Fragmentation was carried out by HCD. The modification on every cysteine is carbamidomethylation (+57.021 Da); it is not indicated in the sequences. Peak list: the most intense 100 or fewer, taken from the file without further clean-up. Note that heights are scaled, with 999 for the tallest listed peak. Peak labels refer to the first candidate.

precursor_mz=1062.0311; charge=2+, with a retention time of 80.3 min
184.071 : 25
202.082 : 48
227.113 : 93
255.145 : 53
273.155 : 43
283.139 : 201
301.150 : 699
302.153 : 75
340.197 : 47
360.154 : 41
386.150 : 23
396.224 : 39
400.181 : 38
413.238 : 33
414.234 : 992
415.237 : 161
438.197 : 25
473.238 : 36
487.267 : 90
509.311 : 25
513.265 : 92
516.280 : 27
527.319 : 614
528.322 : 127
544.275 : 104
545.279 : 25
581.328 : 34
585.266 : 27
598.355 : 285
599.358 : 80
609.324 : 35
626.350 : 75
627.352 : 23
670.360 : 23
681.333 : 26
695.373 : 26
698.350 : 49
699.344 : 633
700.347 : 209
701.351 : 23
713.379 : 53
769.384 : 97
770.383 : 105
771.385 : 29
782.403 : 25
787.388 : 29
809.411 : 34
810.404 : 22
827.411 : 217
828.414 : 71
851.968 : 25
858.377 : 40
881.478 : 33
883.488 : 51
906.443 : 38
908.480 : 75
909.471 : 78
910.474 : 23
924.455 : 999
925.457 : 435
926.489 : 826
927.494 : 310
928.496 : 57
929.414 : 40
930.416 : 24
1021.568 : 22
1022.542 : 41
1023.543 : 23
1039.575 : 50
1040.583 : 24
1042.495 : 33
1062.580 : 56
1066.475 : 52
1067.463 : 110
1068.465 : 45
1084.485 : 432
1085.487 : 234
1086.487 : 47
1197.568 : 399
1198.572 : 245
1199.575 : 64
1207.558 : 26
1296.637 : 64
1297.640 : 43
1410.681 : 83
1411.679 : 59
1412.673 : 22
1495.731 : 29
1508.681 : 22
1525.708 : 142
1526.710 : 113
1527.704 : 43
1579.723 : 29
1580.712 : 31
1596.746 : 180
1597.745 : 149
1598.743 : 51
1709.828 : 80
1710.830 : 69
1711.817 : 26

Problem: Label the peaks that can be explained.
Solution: 227.113 (y2); 340.197 (y3); 487.267 (y4); 699.344 (y6); 770.383 (y7); 924.455 (y9); 1084.485 (y10); 1197.568 (y11); 1410.681 (y13); 1525.708 (y14); 1596.746 (y15); 1709.828 (y16); 202.082 (b2); 301.150 (b3); 414.234 (b4); 527.319 (b5); 598.355 (b6); 713.379 (b7); 926.489 (b9); 1039.575 (b10); 681.333 (y6-H2O); 906.443 (y9-H2O); 1066.475 (y10-H2O); 1508.681 (y14-NH3); 1579.723 (y15-NH3); 184.071 (b2-H2O); 283.139 (b3-H2O); 396.224 (b4-H2O); 509.311 (b5-H2O); 695.373 (b7-H2O); 809.411 (b8-H2O); 810.404 (b8-NH3); 908.480 (b9-H2O); 909.471 (b9-NH3); 1021.568 (b10-H2O); 1022.542 (b10-NH3); 273.155 (a3); 360.154 (int PDF); 386.150 (int CPGA); 400.181 (int ADNV); 413.238 (int LLAD); 438.197 (int PGAPD); 473.238 (int PDFL); 544.275 (int PDFLA); 585.266 (int PGAPDF); 302.153 (b3 isotope); 415.237 (b4 isotope); 528.322 (b5 isotope); 545.279 (int PDFLA isotope); 599.358 (b6 isotope); 700.347 (y6 isotope); 701.351 (y6 2nd isotope); 771.385 (y7 isotope); 910.474 (b9-NH3 isotope); 925.457 (y9 isotope); 927.494 (b9 isotope); 928.496 (b9 2nd isotope); 1023.543 (b10-NH3 isotope); 1040.583 (b10 isotope); 1085.487 (y10 isotope); 1086.487 (y10 2nd isotope); 1198.572 (y11 isotope); 1199.575 (y11 2nd isotope); 1411.679 (y13 isotope); 1412.673 (y13 2nd isotope); 1526.710 (y14 isotope); 1527.704 (y14 2nd isotope); 1597.745 (y15 isotope); 1598.743 (y15 2nd isotope); 1710.830 (y16 isotope)

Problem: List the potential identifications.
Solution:
#1 (carb)-GTVLLADNVICPGAPDFLAH: 0.99

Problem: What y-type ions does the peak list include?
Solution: y2, y3, y4, y6, y7, y9, y10, y11, y13, y14, y15 and y16.